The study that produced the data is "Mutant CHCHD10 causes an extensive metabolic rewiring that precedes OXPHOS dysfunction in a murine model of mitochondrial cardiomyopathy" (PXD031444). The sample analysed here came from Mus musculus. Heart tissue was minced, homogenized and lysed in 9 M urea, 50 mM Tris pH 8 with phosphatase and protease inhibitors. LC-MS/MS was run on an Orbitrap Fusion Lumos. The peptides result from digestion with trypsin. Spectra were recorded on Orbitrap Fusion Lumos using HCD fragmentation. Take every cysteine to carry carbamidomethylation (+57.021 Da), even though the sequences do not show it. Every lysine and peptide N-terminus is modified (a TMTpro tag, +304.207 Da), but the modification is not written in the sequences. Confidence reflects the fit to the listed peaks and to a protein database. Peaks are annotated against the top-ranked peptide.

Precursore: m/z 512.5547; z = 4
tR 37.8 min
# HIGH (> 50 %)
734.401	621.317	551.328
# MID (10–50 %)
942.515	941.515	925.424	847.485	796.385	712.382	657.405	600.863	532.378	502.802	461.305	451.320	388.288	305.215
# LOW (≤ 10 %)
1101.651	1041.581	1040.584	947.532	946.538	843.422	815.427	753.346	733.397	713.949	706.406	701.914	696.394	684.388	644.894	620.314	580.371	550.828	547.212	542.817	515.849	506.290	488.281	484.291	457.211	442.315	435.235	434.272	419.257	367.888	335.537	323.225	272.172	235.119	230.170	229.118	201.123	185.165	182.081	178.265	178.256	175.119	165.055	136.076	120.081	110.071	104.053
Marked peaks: imm. H = 110.071, imm. Y = 136.076, y1 = 175.119, DI-CO internal = 201.123, DI internal = 229.118, PH internal = 235.119, y2 = 272.172, whole tag = 305.215, y5(3+) = 335.537, y6(3+) = 367.888, b1 = 419.257, y4(2+) = 434.272, y3 = 435.235, b2-H2O = 488.281, y5(2+) = 502.802, b2 = 506.290, y6-NH3(2+) = 542.817, y6(2+) = 551.328, y7(2+) = 600.863, b3 = 621.317, y8(2+) = 657.405, a4 = 706.406, y9(2+) = 713.949, b4 = 734.401, b5 = 847.485, y6 = 1101.651
Best hit: NSDIIVPHKYPR
Confidence: 99%
Modifications: only the fixed ones
Share of listed intensity explained: 61%
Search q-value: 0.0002
Species: Mus musculus
Stretches of unproven order: none